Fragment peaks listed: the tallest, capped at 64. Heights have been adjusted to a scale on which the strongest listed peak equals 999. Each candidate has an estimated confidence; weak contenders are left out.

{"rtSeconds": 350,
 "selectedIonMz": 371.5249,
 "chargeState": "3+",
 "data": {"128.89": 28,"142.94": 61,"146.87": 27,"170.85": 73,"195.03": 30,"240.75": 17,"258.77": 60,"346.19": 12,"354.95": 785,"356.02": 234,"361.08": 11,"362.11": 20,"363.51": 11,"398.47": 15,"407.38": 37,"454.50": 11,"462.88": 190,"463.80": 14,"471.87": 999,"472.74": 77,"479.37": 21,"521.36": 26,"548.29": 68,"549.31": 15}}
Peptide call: AVEQALAHHH
Probability: 98%
Other contenders: none close
PTMs: none; Calculated mass: 1111.5523 Da; Error: +0.5 ppm; Intensity explained: 45%; Cleavages seen: 4 of 9; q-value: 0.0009; Precursor neutral mass: 1111.553 Da; Order not shown by the fragments: Q4-H9
Assignments:
* 407.38 = y7^2
* 462.88 = y8-H2O^2
* 471.87 = y8^2
* 479.37 = b9^2
* 521.36 = y9^2

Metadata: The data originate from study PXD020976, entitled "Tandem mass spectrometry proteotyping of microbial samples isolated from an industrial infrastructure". The peptides result from digestion with trypsin. MS instrument: LTQ Orbitrap. The fragment scans are low resolution (about ±0.5 m/z).